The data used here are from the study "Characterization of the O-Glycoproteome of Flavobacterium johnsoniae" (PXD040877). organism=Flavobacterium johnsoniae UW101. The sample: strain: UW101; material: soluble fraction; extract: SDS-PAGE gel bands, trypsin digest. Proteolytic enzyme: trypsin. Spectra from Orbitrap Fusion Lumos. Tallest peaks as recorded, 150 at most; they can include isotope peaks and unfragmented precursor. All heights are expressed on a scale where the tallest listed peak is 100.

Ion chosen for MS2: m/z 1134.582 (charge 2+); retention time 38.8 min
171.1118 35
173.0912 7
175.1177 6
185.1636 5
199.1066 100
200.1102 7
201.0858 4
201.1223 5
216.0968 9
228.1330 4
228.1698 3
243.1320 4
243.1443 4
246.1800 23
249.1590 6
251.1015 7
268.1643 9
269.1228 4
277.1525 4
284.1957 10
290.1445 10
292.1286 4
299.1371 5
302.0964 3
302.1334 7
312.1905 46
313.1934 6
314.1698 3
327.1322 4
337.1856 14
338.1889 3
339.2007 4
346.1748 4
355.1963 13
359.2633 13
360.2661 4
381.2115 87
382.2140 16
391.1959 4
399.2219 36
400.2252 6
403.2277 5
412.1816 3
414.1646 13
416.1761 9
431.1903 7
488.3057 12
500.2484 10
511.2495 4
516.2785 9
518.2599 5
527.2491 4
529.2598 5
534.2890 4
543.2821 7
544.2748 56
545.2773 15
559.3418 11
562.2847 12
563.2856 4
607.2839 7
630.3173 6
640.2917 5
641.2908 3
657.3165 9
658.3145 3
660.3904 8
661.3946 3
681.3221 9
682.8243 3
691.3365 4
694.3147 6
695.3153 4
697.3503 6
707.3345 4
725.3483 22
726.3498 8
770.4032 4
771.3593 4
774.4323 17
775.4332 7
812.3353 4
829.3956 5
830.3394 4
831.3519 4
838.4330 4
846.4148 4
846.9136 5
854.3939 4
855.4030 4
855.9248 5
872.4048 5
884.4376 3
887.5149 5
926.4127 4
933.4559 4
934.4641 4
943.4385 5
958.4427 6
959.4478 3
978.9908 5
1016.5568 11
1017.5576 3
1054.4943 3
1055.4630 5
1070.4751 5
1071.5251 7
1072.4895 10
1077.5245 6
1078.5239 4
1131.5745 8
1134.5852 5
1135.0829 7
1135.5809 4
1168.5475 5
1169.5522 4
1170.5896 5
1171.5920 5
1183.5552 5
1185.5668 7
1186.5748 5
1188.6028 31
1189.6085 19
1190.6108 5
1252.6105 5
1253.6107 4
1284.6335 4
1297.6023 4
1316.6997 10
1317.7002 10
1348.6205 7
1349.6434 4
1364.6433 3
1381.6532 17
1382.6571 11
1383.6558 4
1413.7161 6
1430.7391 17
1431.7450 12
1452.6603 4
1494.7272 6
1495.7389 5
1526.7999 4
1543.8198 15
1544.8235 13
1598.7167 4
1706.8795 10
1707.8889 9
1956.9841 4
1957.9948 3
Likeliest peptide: [Delta:H(2)C(2)]-TAISYYLNKGDEINTAEIVK, high, 90%
Calculated monoisotopic mass: 2267.1685 Da
Bonds covered: 17 of 19
Protein's organism: Flavobacterium johnsoniae
Neutral mass: 2267.149 Da
Order not shown by the fragments: T1-A2, V19-K20
Annotation:
246.1800,y2 +VK
359.2633,y3 +I
488.3057,y4 +E
559.3418,y5 +A
660.3904,y6 +T
774.4323,y7 +N
887.5149,y8 +I
1016.5568,y9 +E
1131.5745,y10 +D
1188.6028,y11 +G
1316.6997,y12 +K
1430.7391,y13 +N
1543.8198,y14 +L
1706.8795,y15 +Y
1956.9841,y17 +SY
978.9908,y17(2+)
199.1066,b2 +[Delta:H(2)C(2)]-TA
312.1905,b3 +I
399.2219,b4 +S
562.2847,b5 +Y
725.3483,b6 +Y
838.4330,b7 +L
1252.6105,b11
1381.6532,b12 +E
691.3365,b12(2+)
1494.7272,b13 +I
228.1698,y2-H2O
1170.5896,y11-H2O
1413.7161,y13-NH3
1526.7999,y14-NH3
381.2115,b4-H2O
544.2748,b5-H2O
707.3345,b6-H2O
934.4641,b8-H2O
682.8243,b12-NH3(2+)
846.4148,b15-H2O(2+)
171.1118,a2
284.1957,a3
534.2890,a5
697.3503,a6
1134.5852,precursor(2+)
173.0912,int. TA
201.0858,int. AE
201.1223,int. IS
216.0968,int. NT
228.1330,int. LN
243.1320,int. EI
243.1443,int. NK
249.1590,int. YL-CO
251.1015,int. SY
277.1525,int. YL
299.1371,int. YY-CO
302.0964,int. GDE
302.1334,int. TAE
314.1698,int. AEI
327.1322,int. YY
391.1959,int. YLN
414.1646,int. SYY
416.1761,int. NTAE
527.2491,int. ISYY
200.1102,b2 isotope
313.1934,b3 isotope
360.2661,y3 isotope
382.2140,b4-H2O isotope
400.2252,b4 isotope
545.2773,b5-H2O isotope
563.2856,b5 isotope
661.3946,y6 isotope
726.3498,b6 isotope
775.4332,y7 isotope
846.9136,b15-H2O(2+) isotope
1017.5576,y9 isotope
1135.0829,precursor(2+) isotope
1135.5809,precursor(2+) 2nd isotope
1171.5920,y11-H2O isotope
1189.6085,y11 isotope
1190.6108,y11 2nd isotope
1253.6107,b11 isotope
1317.7002,y12 isotope
1382.6571,b12 isotope
1383.6558,b12 2nd isotope
1431.7450,y13 isotope
1495.7389,b13 isotope
1544.8235,y14 isotope
1707.8889,y15 isotope
1957.9948,y17 isotope